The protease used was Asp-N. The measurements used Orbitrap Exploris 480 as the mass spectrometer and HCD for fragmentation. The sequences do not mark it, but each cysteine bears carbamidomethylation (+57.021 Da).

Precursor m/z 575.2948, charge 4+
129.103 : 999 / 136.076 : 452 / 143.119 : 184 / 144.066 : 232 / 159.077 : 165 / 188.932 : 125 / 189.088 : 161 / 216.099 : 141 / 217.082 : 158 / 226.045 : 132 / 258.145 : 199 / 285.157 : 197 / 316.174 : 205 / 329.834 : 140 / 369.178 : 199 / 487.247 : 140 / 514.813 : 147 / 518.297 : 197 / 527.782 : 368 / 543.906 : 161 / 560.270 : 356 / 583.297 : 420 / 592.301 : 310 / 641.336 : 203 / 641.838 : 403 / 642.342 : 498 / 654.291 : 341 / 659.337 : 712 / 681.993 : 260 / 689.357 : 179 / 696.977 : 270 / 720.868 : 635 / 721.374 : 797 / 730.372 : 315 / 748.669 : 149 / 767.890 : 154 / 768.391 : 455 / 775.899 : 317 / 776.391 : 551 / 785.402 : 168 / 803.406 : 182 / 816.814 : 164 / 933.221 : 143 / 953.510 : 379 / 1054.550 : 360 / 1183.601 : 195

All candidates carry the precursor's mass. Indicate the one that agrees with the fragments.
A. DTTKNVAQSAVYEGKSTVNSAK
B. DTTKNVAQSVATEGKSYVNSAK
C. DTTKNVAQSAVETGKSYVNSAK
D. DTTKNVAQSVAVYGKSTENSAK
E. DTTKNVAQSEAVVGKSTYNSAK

Select C (DTTKNVAQSAVETGKSYVNSAK). Matched b and y ion counts: 9 for A, 10 for B, 13 for C, 8 for D and 7 for E.

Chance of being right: 99%
Ions assigned: y5 518.297, y7 768.391, y9 953.510, y10 1054.550, y10++ 527.782, y11 1183.601, y11++ 592.301, y12++ 641.838, y14++ 720.868, b2 217.082, b5 560.270, b6 659.337, b7 730.372, y1-H2O 129.103, y11-H2O++ 583.297, y15-H2O++ 775.899, y15-NH3++ 776.391, a2 189.088, internal SA 159.077, internal QS 216.099, internal SAV 258.145, internal NVA 285.157, Y immonium 136.076, y12++ isotope 642.342, y14++ isotope 721.374